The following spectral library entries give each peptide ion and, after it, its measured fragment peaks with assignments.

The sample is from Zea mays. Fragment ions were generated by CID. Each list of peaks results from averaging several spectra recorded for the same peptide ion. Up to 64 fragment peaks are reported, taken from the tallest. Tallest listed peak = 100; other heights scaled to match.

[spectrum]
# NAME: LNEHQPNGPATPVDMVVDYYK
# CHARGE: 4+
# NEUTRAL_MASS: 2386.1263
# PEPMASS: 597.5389
Product m/z;norm. int.;label
197.126;8;internal PV
219.077;15;internal DM-CO
231.111;10;internal MV
235.139;13;
246.121;14;
247.071;10;internal DM
310.174;34;y2
312.153;97;internal PVD
314.168;18;internal VVD
376.187;37;
378.163;18;internal VDY
391.680;14;
393.704;9;y6^2
413.200;9;internal TPVD
437.195;10;b8-NH3^2
445.709;15;b8^2
459.223;9;y7^2
459.726;14;
472.222;8;
473.236;26;y3
485.232;9;b9-H2O^2
485.722;9;b9-NH3^2
494.231;23;b4
505.276;17;
507.242;12;
509.205;9;internal NEHQ
511.258;11;
516.251;6;
521.245;22;
529.752;27;b10^2
539.255;24;
542.260;8;internal PVDMV
549.258;7;
557.765;10;
558.259;14;
562.758;21;
566.277;16;
571.270;46;b11-H2O^2
571.767;47;b11-NH3^2
580.276;70;b11^2
581.993;11;
586.808;36;
588.262;50;y4
614.794;17;y10^2
618.356;22;
622.290;41;b5
629.297;6;
687.330;100;y5
697.309;24;
726.846;16;b14-H2O^2
727.333;17;b14-NH3^2
735.848;41;b14^2
740.420;17;
748.358;15;
770.356;12;
782.349;34;
786.397;48;y6
801.368;10;b15^2
890.402;20;b8
917.438;15;y7
918.440;15;y7 M+1
1032.463;41;y8
1058.493;10;b10
1159.540;12;b11
Certainty: 99%

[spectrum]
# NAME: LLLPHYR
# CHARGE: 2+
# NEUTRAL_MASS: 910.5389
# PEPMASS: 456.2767
Product m/z;norm. int.;label
199.178;5;a2
227.170;4;b2
235.114;4;internal PH
273.129;1;internal HY-CO
286.645;6;y4^2
301.122;2;internal HY
321.148;2;y2-NH3
338.174;7;y2
343.185;2;y5^2
348.196;1;internal LPH
398.176;2;internal PHY
415.200;2;
440.198;1;
441.189;1;
458.207;10;y3-NH3
475.233;17;y3
511.260;1;internal LPHY
512.254;2;
537.246;1;
554.270;2;y4-H2O
555.259;13;y4-NH3
572.284;100;y4
650.330;1;
667.360;3;
668.339;4;y5-NH3
685.368;43;y5
781.424;2;y6-NH3
798.451;19;y6
808.440;1;
Certainty: 99%